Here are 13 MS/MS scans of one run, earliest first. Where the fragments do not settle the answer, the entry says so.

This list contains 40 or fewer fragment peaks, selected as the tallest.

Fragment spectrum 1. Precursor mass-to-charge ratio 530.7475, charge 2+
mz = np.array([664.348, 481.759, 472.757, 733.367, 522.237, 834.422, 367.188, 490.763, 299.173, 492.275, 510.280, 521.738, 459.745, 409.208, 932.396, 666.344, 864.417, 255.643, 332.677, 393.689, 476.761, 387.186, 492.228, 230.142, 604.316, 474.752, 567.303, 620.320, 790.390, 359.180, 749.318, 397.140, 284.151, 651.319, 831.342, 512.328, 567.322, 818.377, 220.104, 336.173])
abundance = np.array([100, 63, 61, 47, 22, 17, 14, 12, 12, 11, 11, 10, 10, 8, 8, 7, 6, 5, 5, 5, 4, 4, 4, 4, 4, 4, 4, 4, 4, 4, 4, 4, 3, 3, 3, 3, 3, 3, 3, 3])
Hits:
- KTS(ph)PGPTHR - firm, 99%
Share of listed intensity explained: 68%
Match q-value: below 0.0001
Neutral mass: 1059.480 Da
Interpreted peaks: 510.280 is y4, 255.643 is y4++, 567.303 is y5, 284.151 is y5++, 664.348 is y6, 332.677 is y6++, 831.342 is y7, 932.396 is y8, 397.140 is b3, 749.318 is b7, 492.275 is y4-H2O, 733.367 is y7-H3PO4, 367.188 is y7-H3PO4++, 834.422 is y8-H3PO4, 299.173 is b3-H3PO4, 481.759 is parent-H3PO4++, 521.738 is parent-H2O++, 522.237 is parent-NH3++

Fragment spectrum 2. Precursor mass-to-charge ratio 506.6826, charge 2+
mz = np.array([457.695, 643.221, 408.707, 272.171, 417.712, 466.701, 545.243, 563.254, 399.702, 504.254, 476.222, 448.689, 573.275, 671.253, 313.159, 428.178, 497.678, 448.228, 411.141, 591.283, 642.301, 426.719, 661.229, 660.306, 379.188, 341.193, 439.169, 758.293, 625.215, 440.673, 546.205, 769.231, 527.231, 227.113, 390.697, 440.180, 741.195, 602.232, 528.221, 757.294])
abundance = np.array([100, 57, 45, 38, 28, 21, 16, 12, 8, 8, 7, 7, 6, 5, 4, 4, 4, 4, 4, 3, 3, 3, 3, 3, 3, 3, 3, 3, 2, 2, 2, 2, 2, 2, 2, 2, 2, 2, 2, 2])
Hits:
- SRS(ph)YS(ph)PR - firm, 98%
Share of listed intensity explained: 56%
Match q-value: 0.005
Neutral mass: 1011.351 Da
Interpreted peaks: 272.171 is y2, 439.169 is y3, 602.232 is y4, 769.231 is y5, 411.141 is b3, 741.195 is b5, 341.193 is y3-H3PO4, 504.254 is y4-H3PO4, 671.253 is y5-H3PO4, 227.113 is b2-NH3, 313.159 is b3-H3PO4, 476.222 is b4-H3PO4, 643.221 is b5-H3PO4, 457.695 is parent-H3PO4++, 497.678 is parent-H2O++

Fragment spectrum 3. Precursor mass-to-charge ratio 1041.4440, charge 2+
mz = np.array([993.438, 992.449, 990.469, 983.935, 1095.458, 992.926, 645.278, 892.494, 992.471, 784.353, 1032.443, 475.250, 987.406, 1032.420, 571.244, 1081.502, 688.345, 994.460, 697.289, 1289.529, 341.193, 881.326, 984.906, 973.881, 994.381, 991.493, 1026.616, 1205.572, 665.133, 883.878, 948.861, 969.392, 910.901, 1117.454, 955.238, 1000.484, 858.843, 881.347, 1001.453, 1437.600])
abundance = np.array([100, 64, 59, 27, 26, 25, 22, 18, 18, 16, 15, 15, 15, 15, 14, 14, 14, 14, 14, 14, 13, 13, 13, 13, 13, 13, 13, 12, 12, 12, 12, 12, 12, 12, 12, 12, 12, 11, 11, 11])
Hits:
- SGAEAQTPEDS(ph)PNRSGAEAK - tentative, 45%
- SGAEAQTPEDSPNRS(ph)GAEAK - speculative, 15%
- other - tentative, 40%
Neutral mass: 2080.873 Da
Interpreted peaks (top candidate): 475.250 is y5, 1437.600 is y13, 645.278 is b7, 969.392 is b10-NH3, 883.878 is b18-H3PO4++, 992.449 is parent-H3PO4++, 1032.443 is parent-H2O++

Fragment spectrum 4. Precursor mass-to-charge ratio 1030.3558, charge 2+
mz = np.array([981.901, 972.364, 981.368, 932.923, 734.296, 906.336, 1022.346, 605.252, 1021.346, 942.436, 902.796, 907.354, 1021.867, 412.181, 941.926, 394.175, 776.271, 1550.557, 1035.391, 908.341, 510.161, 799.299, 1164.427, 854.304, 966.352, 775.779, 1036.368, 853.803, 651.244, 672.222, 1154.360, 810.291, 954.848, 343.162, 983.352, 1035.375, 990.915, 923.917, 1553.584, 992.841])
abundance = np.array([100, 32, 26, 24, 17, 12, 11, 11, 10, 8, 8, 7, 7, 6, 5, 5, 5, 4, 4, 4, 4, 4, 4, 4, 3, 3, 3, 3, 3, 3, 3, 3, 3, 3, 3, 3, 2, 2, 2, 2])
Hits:
- GPTSS(ph)PC(cam)EEEGDEGEEDR - good, 90%
Share of listed intensity explained: 35%
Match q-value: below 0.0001
Neutral mass: 2058.697 Da
Interpreted peaks: 605.252 is y5, 734.296 is y6, 906.336 is y8, 1035.391 is y9, 1164.427 is y10, 1550.557 is y13, 775.779 is y13++, 902.796 is y15++, 343.162 is b4, 510.161 is b5, 1154.360 is b10, 810.291 is y14-H3PO4++, 853.803 is y15-H3PO4++, 992.841 is y17-H2O++, 412.181 is b5-H3PO4, 981.368 is parent-H3PO4++, 1021.346 is parent-H2O++, 854.304 is y15-H3PO4++ M+1

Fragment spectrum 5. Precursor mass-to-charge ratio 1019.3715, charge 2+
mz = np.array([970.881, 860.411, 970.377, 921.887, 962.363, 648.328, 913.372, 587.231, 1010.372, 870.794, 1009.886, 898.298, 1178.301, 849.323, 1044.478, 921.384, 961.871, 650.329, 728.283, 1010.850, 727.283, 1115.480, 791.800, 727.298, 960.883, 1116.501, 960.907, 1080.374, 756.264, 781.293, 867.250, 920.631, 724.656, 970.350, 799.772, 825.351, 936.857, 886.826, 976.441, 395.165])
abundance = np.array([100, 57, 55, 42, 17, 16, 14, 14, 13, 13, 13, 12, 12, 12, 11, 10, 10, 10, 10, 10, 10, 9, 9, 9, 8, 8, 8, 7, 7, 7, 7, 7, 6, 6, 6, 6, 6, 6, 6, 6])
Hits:
- LEDNDS(ph)AAS(ph)DPDAETTAR - good, 90%
Share of listed intensity explained: 55%
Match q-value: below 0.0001
Neutral mass: 2036.728 Da
Interpreted peaks: 648.328 is y6, 860.411 is y8, 898.298 is y16++, 587.231 is b5, 1044.478 is y10-H3PO4, 1115.480 is y11-H3PO4, 791.800 is y15-H3PO4++, 849.323 is y16-H3PO4++, 727.283 is b7-H3PO4, 970.377 is parent-H3PO4++, 1010.372 is parent-H2O++, 1010.850 is parent-NH3++, 970.881 is parent-H3PO4++ M+1

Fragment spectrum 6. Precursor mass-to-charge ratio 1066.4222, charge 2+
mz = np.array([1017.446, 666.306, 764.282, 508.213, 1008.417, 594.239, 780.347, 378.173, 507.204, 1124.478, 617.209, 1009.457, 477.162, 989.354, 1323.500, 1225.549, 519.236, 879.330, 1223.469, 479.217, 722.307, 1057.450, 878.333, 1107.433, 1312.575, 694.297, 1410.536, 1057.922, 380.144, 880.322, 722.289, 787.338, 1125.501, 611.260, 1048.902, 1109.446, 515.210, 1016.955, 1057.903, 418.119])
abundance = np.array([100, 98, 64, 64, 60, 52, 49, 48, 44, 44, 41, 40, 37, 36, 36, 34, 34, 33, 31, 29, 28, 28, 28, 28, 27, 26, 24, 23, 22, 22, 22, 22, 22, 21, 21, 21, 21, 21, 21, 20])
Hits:
- VDYESQSTDTQNFSSES(ph)K - fair, 65%
- VDYESQSTDTQNFSS(ph)ESK - speculative, 30%
- VDYESQSTDTQNFS(ph)SESK - speculative, 5%
Neutral mass: 2130.830 Da
Interpreted peaks (top candidate): 617.209 is y5, 764.282 is y6, 878.333 is y7, 1107.433 is y9, 1323.500 is y11, 1410.536 is y12, 378.173 is b3, 507.204 is b4, 594.239 is b5, 722.307 is b6, 519.236 is y5-H3PO4, 666.306 is y6-H3PO4, 780.347 is y7-H3PO4, 989.354 is y8-NH3, 1009.457 is y9-H3PO4, 1124.478 is y10-H3PO4, 1225.549 is y11-H3PO4, 1312.575 is y12-H3PO4, 1109.446 is b10-NH3, 694.297 is a6, 1017.446 is parent-H3PO4++, 1057.903 is parent-NH3++, 380.144 is YES internal

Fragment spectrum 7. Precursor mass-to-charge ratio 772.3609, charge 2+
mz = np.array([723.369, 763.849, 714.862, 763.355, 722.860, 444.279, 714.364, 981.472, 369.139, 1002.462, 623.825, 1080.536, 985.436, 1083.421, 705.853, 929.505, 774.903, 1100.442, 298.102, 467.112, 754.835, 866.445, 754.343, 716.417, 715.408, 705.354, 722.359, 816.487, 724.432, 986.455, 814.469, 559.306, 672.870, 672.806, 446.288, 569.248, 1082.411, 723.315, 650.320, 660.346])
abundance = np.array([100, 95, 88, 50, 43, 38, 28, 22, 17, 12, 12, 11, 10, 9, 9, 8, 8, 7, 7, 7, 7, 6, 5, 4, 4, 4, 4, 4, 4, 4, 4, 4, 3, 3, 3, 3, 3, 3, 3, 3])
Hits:
- QAS(ph)FTDVRDPSLK - tentative, 60%
- QASFT(ph)DVRDPSLK - speculative, 35%
Neutral mass: 1542.707 Da
Interpreted peaks (top candidate): 444.279 is y4, 559.306 is y5, 715.408 is y6, 814.469 is y7, 929.505 is y8, 672.806 is y11++, 1100.442 is b9, 623.825 is y11-H3PO4++, 1002.462 is b9-H3PO4, 1082.411 is b9-H2O, 1083.421 is b9-NH3, 650.320 is b12-H3PO4++, 723.369 is parent-H3PO4++, 763.355 is parent-H2O++, 763.849 is parent-NH3++

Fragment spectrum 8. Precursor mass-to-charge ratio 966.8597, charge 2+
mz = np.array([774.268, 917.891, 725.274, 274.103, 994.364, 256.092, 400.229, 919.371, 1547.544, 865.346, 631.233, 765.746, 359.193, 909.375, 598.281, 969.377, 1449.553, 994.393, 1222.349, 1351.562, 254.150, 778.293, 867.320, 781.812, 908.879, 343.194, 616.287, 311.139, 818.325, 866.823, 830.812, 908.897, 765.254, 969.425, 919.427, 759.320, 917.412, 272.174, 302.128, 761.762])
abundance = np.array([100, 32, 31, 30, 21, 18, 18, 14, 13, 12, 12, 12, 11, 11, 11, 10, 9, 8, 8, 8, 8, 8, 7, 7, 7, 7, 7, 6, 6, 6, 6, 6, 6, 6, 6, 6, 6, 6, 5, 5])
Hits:
- ISAAASDS(ph)GVESFDEGSSH - fair, 70%
- ISAAAS(ph)DSGVESFDEGSSH - speculative, 15%
- other - speculative, 15%
Neutral mass: 1931.705 Da
Interpreted peaks (top candidate): 631.233 is y6, 778.293 is y7, 994.364 is y9, 343.194 is b4, 616.287 is b7, 254.150 is b3-H2O, 598.281 is b7-H2O

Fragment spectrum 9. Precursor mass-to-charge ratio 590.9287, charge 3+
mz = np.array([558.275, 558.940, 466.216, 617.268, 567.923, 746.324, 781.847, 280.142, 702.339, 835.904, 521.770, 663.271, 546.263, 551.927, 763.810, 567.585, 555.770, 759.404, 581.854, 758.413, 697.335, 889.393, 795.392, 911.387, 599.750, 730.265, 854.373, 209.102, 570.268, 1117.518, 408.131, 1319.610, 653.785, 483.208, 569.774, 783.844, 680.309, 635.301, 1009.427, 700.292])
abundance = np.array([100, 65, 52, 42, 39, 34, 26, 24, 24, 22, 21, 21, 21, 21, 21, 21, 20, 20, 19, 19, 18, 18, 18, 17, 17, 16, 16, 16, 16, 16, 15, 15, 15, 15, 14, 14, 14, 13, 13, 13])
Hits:
- AHAWPS(ph)PYKDYEVK - good, 85%
- other - speculative, 15%
Share of listed intensity explained: 34%
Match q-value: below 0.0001
Neutral mass: 1769.764 Da
Interpreted peaks: 746.324 is y11++, 781.847 is y12++, 209.102 is b2, 280.142 is b3, 466.216 is b4, 730.265 is b6, 635.301 is y5-H2O, 555.770 is y9-H3PO4++, 697.335 is y11-H3PO4++, 558.275 is parent-H3PO4+++

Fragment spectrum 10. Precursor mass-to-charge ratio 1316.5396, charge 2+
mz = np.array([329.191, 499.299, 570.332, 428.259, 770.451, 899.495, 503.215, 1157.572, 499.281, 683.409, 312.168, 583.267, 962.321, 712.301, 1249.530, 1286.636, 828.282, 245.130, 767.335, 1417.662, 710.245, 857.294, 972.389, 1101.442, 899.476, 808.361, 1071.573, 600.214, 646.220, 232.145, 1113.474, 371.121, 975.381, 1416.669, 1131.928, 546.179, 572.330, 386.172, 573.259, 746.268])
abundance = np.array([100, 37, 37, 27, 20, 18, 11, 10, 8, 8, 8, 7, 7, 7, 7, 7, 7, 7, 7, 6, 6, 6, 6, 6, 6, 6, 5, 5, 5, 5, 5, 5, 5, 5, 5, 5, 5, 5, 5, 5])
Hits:
- IMEETS(ph)GMEEEEEEESIAAVPGR - tentative, 60%
- IMEET(ph)SGMEEEEEEESIAAVPGR - speculative, 35%
Neutral mass: 2631.065 Da
Interpreted peaks (top candidate): 329.191 is y3, 428.259 is y4, 499.299 is y5, 570.332 is y6, 683.409 is y7, 770.451 is y8, 899.495 is y9, 1157.572 is y11, 1286.636 is y12, 245.130 is b2, 503.215 is b4, 828.282 is b7, 312.168 is y3-NH3

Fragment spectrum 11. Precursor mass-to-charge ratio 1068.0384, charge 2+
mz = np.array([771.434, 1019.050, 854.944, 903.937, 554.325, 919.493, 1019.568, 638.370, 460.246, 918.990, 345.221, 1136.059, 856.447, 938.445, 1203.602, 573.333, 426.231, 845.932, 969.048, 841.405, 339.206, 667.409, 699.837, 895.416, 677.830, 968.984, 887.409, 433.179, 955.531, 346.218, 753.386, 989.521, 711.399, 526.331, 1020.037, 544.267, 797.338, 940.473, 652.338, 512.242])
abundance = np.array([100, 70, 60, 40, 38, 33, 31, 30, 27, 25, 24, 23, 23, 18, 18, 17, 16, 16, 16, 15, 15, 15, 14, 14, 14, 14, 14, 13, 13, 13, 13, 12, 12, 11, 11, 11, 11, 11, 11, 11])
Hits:
- SLKPGALSNSES(ph)IPTIDGLR - fair, 70%
- SLKPGALS(ph)NSESIPTIDGLR - speculative, 10%
- SLKPGALSNS(ph)ESIPTIDGLR - speculative, 10%
Neutral mass: 2134.062 Da
Interpreted peaks (top candidate): 345.221 is y3, 460.246 is y4, 573.333 is y5, 771.434 is y7, 903.937 is y17++, 554.325 is b6, 667.409 is b7, 955.531 is b10, 854.944 is y17-H3PO4++, 895.416 is y17-NH3++, 918.990 is y18-H3PO4++, 887.409 is b17-NH3++, 526.331 is a6, 1019.050 is parent-H3PO4++, 426.231 is PGALS internal, 919.493 is y18-H3PO4++ M+1

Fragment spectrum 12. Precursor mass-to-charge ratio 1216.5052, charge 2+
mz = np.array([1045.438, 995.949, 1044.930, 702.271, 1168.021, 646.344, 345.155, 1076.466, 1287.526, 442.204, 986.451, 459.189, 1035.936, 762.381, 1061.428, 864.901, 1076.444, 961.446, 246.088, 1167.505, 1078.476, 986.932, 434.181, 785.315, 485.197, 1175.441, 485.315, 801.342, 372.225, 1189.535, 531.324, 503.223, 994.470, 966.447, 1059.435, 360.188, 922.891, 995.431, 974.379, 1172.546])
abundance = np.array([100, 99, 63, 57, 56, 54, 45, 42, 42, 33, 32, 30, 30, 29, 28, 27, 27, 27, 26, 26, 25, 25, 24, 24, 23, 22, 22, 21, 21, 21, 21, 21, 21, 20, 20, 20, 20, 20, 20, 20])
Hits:
- MNVPETMNEVLDMS(ph)DDEVRK - good, 90%
Share of listed intensity explained: 41%
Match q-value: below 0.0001
Neutral mass: 2430.996 Da
Interpreted peaks: 531.324 is y4, 646.344 is y5, 1059.435 is y8, 1287.526 is y10, 246.088 is b2, 345.155 is b3, 442.204 is b4, 961.446 is y8-H3PO4, 1076.466 is y9-H3PO4, 1189.535 is y10-H3PO4, 922.891 is y15-NH3++, 995.431 is y17-H3PO4++, 1035.936 is y17-NH3++, 785.315 is b7-H2O, 1167.505 is parent-H3PO4++, 459.189 is PETM internal, 702.271 is PETMNE internal

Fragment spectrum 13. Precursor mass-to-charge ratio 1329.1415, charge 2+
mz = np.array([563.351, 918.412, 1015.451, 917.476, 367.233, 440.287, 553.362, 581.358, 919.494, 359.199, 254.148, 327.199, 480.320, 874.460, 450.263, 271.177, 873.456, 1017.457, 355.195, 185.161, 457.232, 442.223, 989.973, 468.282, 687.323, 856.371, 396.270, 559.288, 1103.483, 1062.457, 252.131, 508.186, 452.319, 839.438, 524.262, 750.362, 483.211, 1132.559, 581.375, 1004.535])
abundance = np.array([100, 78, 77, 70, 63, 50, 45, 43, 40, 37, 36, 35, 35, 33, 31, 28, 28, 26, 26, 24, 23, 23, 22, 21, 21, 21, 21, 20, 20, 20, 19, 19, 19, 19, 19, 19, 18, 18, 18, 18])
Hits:
- TPGVLLPGAGGAAGFGMTSPPPPTS(ph)PSR - good, 85%
- TPGVLLPGAGGAAGFGMTSPPPPT(ph)SPSR - speculative, 5%
Share of listed intensity explained: 59%
Neutral mass: 2656.268 Da
Interpreted peaks (top candidate): 359.199 is y3, 918.412 is y8, 1015.451 is y9, 355.195 is b4, 468.282 is b5, 581.358 is b6, 508.186 is y4-H2O, 917.476 is y9-H3PO4, 1004.535 is y10-H3PO4, 989.973 is y22-H3PO4++, 450.263 is b5-H2O, 563.351 is b6-H2O, 327.199 is a4, 440.287 is a5, 553.362 is a6, 254.148 is PGV internal, 367.233 is PGVL internal

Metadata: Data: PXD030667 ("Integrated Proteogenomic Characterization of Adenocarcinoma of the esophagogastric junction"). Organism of origin: Homo sapiens. The sample was digested using trypsin. Acquired on autoflex.